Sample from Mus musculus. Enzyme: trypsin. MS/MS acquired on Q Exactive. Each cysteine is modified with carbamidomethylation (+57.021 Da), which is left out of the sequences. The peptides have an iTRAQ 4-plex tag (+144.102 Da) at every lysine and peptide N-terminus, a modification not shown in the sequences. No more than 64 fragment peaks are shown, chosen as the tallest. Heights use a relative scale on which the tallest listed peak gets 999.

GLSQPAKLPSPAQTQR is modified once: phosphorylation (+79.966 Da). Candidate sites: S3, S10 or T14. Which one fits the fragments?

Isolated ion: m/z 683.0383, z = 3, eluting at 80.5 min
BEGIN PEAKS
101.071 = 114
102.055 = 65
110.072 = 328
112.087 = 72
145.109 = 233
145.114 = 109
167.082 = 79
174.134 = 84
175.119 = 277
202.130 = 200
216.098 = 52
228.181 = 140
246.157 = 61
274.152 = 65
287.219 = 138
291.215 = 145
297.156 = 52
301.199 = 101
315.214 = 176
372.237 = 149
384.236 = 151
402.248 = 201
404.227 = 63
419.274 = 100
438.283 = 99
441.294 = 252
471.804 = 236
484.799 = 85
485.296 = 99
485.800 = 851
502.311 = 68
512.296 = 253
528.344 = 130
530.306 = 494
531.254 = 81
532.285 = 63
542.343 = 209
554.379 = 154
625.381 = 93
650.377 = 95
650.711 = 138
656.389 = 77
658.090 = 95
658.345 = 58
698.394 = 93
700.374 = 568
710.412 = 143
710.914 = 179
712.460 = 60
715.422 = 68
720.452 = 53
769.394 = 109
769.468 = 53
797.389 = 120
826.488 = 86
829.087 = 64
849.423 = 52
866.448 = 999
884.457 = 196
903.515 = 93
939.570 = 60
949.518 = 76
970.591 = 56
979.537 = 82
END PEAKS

Ion evidence (y3 at 404.227, y4 at 532.285 and y6 at 700.374) fits S10, not T14. Looking at b7(2+) at 485.800, b4 at 530.306 and b8(2+) at 542.343, the match is with S10, not with S3. site: S10 | peptide: GLSQPAKLPS(+79.97)PAQTQR.

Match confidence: 99%
Fragment assignments: 175.119: y1 | 404.227: y3 | 532.285: y4 | 700.374: y6 | 202.130: b1 | 315.214: b2 | 402.248: b3 | 530.306: b4 | 698.394: b6 | 970.591: b7 | 485.800: b7(2+) | 542.343: b8(2+) | 769.394: y7-H3PO4 | 866.448: y8-H3PO4 | 979.537: y9-H3PO4 | 710.412: y12-H3PO4(2+) | 384.236: b3-H2O | 512.296: b4-H2O | 625.381: b10-H3PO4(2+) | 174.134: a1 | 287.219: a2 | 502.311: a4 | 650.377: parent-H3PO4(3+) | 216.098: int(SQ) | 297.156: int(QPA) | 441.294: int(PAK) | 554.379: int(PAKL) | 101.071: immonium Q | 112.087: immonium R-NH3 | 145.109: intact tag | 650.711: parent-H3PO4(3+) isotope | 710.914: y12-H3PO4(2+) isotope